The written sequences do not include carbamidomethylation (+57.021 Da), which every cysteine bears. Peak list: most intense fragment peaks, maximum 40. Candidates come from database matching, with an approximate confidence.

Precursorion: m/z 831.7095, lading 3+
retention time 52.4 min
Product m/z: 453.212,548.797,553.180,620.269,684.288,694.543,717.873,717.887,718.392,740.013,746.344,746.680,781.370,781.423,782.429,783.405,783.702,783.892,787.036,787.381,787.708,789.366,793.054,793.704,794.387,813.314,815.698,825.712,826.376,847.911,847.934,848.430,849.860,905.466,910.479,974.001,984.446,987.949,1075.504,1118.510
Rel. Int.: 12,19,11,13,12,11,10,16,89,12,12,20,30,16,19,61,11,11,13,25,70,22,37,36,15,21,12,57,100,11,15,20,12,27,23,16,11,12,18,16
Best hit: QESSS(ph)SLEMPSGVALEEGAHVLR (confidence 30%); QESSSS(ph)LEMPSGVALEEGAHVLR (confidence 25%); QESS(ph)SSLEMPSGVALEEGAHVLR (confidence 20%); QES(ph)SSSLEMPSGVALEEGAHVLR (confidence 15%)
Localization is not certain.
From protein: Trafficking protein particle complex subunit 10 (TRAPPC10, P48553)
Location: 706-728
Organism: Homo sapiens
Precursor neutral mass: 2492.107 Da
Peaks accounted for, taking the likeliest candidate:
y14^2: 717.887
y7: 781.423
y15^2: 783.405
prec-H2O^3: 825.712
y16^2: 847.934
y16^2+i: 848.430
y8: 910.479
y21^2: 1118.510

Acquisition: Sampled organism(s): Homo sapiens. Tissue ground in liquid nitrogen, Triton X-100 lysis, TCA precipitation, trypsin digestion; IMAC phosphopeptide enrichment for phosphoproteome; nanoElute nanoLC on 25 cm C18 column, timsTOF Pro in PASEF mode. Cleavage enzyme: trypsin.